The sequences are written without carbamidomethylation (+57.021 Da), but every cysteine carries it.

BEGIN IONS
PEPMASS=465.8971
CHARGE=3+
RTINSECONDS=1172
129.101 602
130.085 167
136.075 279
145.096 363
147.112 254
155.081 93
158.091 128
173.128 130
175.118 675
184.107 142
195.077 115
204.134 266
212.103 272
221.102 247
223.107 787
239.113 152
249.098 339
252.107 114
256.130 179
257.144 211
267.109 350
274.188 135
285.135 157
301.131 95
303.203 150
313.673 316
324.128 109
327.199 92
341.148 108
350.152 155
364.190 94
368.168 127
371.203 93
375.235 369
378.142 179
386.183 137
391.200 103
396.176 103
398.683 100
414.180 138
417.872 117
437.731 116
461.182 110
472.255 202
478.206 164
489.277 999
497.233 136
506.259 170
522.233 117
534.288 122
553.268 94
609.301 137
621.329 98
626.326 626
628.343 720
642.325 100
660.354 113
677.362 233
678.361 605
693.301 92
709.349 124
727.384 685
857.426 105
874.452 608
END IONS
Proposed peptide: (+26.02)-TQEHFTHNTVR
Conf.: fairly high, 85%
Monoisotopic mass: 1394.6691 Da
Error: +0.3 ppm
Share of listed intensity explained: 39%
Backbone bonds with an ion: 9 of 10
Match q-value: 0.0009
Source protein: Protein phosphatase 3 catalytic subunit alpha (Ppp3ca, P63328)
Protein positions: 244-254
Measured neutral mass: 1394.669 Da
Order not shown by the fragments: T1-Q2
Peak assignments: {"158.09": "y1-NH3", "175.12": "y1", "256.13": "b2", "274.19": "y2", "313.67": "y5++", "364.19": "y6++", "375.24": "y3", "386.18": "int HFT", "414.18": "int EHF", "437.73": "y7++", "472.26": "y4-NH3", "489.28": "y4", "506.26": "y8++", "522.23": "b4", "609.30": "y5-NH3", "626.33": "y5", "727.38": "y6", "857.43": "y7-NH3", "874.45": "y7"}

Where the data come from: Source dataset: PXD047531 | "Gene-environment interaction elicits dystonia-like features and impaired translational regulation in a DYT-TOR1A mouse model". Sample organism: Mus musculus. Recorded for this sample: material: cerebral cortex; treatment: naive (no nerve injury); fraction: 5. Digestion: trypsin. The mass spectrometer used was Orbitrap Fusion, with HCD as the fragmentation method.